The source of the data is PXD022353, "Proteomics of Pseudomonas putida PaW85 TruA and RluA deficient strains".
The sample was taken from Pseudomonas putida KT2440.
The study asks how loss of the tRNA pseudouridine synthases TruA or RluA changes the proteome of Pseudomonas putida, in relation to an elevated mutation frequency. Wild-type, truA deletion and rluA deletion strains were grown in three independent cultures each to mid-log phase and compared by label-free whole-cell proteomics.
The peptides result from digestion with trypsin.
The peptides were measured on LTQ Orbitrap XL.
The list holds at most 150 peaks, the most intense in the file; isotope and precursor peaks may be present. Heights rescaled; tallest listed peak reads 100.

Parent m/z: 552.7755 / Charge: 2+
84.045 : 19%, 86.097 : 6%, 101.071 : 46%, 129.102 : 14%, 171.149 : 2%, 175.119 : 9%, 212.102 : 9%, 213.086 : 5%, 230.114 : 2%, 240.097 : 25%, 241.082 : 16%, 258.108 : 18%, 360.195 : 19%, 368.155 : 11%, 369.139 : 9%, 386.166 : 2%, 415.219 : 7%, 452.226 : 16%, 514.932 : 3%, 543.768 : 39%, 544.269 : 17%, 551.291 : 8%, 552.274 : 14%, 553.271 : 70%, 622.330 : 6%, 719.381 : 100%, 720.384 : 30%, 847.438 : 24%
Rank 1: QEQPAVNYR
Estimated probability: 0.99
Not ruled out: -
Modified residues: none
Elemental formula: C47H73N15O16
Calculated monoisotopic mass: 1103.5360 Da
Bonds covered: 5 of 8
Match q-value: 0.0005
Measured neutral mass: 1103.536 Da
Ions assigned: 175.12 [y1], 452.23 [y3], 622.33 [y5], 719.38 [y6], 360.20 [y6^2], 847.44 [y7], 258.11 [b2], 386.17 [b3], 240.10 [b2-H2O], 241.08 [b2-NH3], 368.16 [b3-H2O], 369.14 [b3-NH3], 101.07 [a1], 230.11 [a2], 543.77 [precursor-H2O^2], 84.05 [imm. E-H2O], 544.27 [precursor-H2O^2 isotope], 720.38 [y6 isotope]